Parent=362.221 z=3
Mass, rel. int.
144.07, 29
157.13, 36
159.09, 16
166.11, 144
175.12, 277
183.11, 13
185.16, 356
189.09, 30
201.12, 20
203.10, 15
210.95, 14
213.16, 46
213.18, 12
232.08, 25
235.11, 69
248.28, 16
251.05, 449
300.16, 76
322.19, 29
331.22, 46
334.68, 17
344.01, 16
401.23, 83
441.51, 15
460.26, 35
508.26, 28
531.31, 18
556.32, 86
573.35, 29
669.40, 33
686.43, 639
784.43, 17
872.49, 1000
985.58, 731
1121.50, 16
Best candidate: VLADILERR
Assignment confidence: 0.99
Elemental formula: C47H85N15O14
Calculated mass: 1083.6400 Da
Intensity explained: 80%
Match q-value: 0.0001
Protein: TOG domain-containing protein (gcn-1, B3CJ34)
Location: 446-454
Annotated peaks:
- y2^2, 166.11
- y1, 175.12
- a2, 185.16
- b2, 213.16
- int. LAD, 300.16
- y2, 331.22
- y6^2, 401.23
- y3, 460.26
- y4-NH3, 556.32
- y4, 573.35
- y5-NH3, 669.40
- y5, 686.43
- y6-NH3, 784.43
- y7, 872.49
- y8, 985.58

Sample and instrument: Sample organism: Caenorhabditis elegans. Whole-worm lysate pulldown with biotinylated modified RNA baits; TCEP reduction, iodoacetamide alkylation, Lys-C/trypsin digestion, C18 desalting; nano RP-LC (50 cm EASY-Spray C18, 4 h gradient) on Q Exactive, DDA top-15 HCD; MaxQuant, iBAQ. Recorded for this sample: material: whole worm lysate, RNA bait pulldown; time: gravid adult; medium: NGM plates with E. coli HB101. Proteins were cut into peptides with trypsin. The instrument was Q Exactive. Where isotope peaks gave a fragment's charge, it was converted to its singly charged m/z.